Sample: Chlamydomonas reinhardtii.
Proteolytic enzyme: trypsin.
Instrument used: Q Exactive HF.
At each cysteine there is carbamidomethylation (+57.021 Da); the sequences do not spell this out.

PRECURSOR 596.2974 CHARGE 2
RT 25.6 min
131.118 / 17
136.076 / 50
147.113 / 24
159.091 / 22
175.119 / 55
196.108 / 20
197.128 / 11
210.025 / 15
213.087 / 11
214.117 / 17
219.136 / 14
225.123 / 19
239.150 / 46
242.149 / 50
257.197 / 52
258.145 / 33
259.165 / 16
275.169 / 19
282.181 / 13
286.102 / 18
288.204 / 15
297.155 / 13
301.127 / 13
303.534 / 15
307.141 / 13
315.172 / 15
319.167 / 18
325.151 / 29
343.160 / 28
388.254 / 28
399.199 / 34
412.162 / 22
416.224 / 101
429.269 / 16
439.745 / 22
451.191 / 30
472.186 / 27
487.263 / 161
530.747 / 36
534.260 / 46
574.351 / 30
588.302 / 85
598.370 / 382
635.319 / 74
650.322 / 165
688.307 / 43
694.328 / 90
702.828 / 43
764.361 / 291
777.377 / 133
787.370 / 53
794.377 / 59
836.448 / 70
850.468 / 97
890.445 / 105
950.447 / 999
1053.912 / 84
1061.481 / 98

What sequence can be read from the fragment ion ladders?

The precursor appears at m/z 596.2974 with charge 2+; its neutral mass is 1190.580 Da.

Reading from the C-terminal end, the y series starts at water plus a proton (19.018):
y1 175.119: +156.101 = R
y3 319.167: +144.048 = a gap that may be G + S (this step gives no order)
y4 416.224: +97.057 = P
y5 487.263: +71.039 = A
y6 650.322: +163.059 = Y
y7 764.361: +114.039 = N
y8 950.447: +186.086 = W
MH+ - last y ion: 241.14 = a gap that may be L/I + Q (this step gives no order)

What the steps support is {241.14}WNYAP{144.048}R; they leave the rest open.

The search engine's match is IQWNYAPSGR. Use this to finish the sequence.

IQ accounts for the 241.14 gap (calc. 241.143).
SG accounts for the 144.048 gap (calc. 144.053).
Its calculated mass is 1190.583 Da, and the precursor gives 1190.580.

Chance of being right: 0.99
Fragment matches:
- imm. Y, 136.076
- imm. W, 159.091
- y(1)+, 175.119
- b(2)-NH3+, 225.123
- b(2)+, 242.149
- WN internal, 301.127
- y(3)+, 319.167
- y(4)-NH3+, 399.199
- y(4)+, 416.224
- y(5)+, 487.263
- y(9)-H2O++, 530.747
- y(6)+, 650.322
- b(5)-NH3+, 688.307
- y(7)+, 764.361
- y(8)+, 950.447
- y(9)-NH3+, 1061.481